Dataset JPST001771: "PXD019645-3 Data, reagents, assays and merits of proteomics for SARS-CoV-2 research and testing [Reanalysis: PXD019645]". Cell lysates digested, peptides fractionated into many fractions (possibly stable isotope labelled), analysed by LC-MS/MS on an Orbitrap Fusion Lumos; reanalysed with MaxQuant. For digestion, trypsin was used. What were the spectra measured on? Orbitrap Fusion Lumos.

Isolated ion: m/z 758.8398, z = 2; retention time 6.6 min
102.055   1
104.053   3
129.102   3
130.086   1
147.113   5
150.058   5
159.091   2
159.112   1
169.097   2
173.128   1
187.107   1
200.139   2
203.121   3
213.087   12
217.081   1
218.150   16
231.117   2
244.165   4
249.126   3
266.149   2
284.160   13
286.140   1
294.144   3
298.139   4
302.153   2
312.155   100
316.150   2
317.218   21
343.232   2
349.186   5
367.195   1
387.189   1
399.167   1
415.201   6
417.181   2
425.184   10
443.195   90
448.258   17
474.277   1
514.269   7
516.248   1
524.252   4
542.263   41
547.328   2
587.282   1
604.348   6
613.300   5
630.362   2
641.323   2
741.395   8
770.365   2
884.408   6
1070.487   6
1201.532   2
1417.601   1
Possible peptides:
1. VSEMWNEVHEEK (firm, 99%)
Modified residues: none
Cleavages seen: 8 of 11
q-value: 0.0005
Order not fixed by the main ion series: V8-E11
Interpreted peaks:
1070.487 y8+
884.408 y7+
147.113 y1+
298.139 b3-H2O+
129.102 y1-H2O+
104.053 imm. M
316.150 b3+
641.323 y5+
1201.532 y9+
770.365 y6+
159.091 imm. W
169.097 b2-H2O+
187.107 b2+
387.189 y3-H2O+
1417.601 y11+
102.055 imm. E
130.086 y1-NH3+
159.112 a2+